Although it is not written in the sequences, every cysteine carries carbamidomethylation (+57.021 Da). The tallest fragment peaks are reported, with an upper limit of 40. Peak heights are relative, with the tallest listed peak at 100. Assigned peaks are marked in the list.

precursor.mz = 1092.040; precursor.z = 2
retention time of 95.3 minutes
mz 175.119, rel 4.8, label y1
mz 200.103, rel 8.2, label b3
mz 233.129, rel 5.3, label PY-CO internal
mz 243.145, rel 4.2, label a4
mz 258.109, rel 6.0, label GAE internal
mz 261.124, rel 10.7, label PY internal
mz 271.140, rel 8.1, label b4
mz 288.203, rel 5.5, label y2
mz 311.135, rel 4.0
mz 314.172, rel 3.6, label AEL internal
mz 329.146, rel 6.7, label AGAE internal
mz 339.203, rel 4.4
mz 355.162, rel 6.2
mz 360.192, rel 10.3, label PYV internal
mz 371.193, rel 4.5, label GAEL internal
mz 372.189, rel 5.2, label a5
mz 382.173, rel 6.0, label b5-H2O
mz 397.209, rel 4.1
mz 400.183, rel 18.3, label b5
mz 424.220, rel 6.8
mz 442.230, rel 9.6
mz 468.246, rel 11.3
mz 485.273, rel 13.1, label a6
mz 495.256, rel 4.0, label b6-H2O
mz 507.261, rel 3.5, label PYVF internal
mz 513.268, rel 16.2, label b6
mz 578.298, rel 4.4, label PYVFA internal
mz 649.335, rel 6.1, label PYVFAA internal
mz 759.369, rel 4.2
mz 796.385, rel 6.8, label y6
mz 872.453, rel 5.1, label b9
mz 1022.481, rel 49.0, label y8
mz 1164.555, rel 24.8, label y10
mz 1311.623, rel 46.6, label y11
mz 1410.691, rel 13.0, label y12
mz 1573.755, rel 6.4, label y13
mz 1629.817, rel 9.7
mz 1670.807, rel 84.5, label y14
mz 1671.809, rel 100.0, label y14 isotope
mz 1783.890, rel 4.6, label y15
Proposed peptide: AAGAELPYVFAAPESYEELR
Est. probability: 99%
Formula: C100H147N23O32; Intensity explained: 89%; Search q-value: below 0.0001; Organism: Cricetulus griseus; Measured neutral mass: 2182.065 Da; Order not fixed by the main ion series: A1-G3, P13-E14, S15-E18

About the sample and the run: This one is from Cricetulus griseus. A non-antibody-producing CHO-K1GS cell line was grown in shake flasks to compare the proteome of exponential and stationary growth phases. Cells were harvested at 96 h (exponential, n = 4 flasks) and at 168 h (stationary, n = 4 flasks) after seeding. Sample conditions: strain: CHO-K1GS (non-antibody producing); material: cell pellet; medium: CD FortiCHO with 4 mM L-glutamine; treatment: cycloheximide before harvest; dose: 100 µg/ml for 5 min; time: 96 h (exponential phase). Digestion of the proteins employed trypsin. The peptide ions were fragmented by HCD; the mass spectrometer was Orbitrap Eclipse.